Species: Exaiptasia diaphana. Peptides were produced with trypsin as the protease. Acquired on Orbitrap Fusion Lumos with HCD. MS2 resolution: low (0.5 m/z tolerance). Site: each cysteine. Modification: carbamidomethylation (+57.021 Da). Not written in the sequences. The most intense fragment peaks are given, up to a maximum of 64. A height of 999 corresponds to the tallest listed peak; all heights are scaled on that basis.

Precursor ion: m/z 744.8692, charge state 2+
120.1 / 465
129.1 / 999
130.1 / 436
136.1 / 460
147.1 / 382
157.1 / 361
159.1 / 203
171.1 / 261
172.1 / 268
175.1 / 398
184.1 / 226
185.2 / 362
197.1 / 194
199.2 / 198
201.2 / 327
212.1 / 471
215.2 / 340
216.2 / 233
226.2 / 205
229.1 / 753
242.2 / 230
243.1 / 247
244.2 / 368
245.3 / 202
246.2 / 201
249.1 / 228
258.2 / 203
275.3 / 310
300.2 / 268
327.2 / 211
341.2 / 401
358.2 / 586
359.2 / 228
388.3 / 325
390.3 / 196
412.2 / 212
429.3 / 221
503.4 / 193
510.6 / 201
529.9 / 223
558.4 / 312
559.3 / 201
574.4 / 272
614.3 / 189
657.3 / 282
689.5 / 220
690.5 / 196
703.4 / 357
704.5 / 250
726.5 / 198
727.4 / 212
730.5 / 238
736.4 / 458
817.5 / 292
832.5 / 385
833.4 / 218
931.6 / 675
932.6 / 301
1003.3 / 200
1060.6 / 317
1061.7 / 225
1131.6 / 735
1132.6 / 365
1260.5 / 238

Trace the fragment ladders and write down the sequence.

The precursor has m/z 744.8692 and charge 2+, which gives a neutral mass of 1487.724 Da.

The y series goes from the C-terminus, and its starting value is water plus a proton (19.018):
y1 147.1: +128.1 = K/Q
y2 275.3: +128.2 = K/Q
y3 388.3: +113.0 = L/I
y4 574.4: +186.1 = W
y5 703.4: +129.0 = E
y6 832.5: +129.1 = E
y7 931.6: +99.1 = V
y8 1060.6: +129.0 = E
y9 1131.6: +71.0 = A
y10 1260.5: +128.9 = E
Intact peptide (MH+) less the final y ion: 228.2 = a gap, perhaps D + L/I, or E + V, or M + P, or N + N

b series from the N-terminal end, starting value H+ (1.007):
b2 229.1: +228.1 = a gap, perhaps D + L/I, or E + V, or M + P, or N + N
b3 358.2: +129.1 = E
b4 429.3: +71.1 = A
b5 558.4: +129.1 = E
b6 657.3: +98.9 = V

The steps fix [228.1]EAEVEEWL(K/Q)(K/Q), where a mass stands for residues that they leave open. Mass does not tell L from I, so L stands for either.

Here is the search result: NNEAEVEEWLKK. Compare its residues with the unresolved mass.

- NN: calculated 228.086, observed 228.1
Whole peptide: calculated 1487.726 Da, measured 1487.724.

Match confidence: 99%
Peak labels: 147.1 is y1, 275.3 is y2, 388.3 is y3, 574.4 is y4, 703.4 is y5, 832.5 is y6, 931.6 is y7, 1060.6 is y8, 1131.6 is y9, 1260.5 is y10, 229.1 is b2, 358.2 is b3, 429.3 is b4, 558.4 is b5, 657.3 is b6, 129.1 is y1-18, 258.2 is y2-17, 212.1 is b2-17, 341.2 is b3-17, 412.2 is b4-17, 201.2 is a2, 159.1 is immonium W, 833.4 is y6+i, 932.6 is y7+i, 1061.7 is y8+i, 1132.6 is y9+i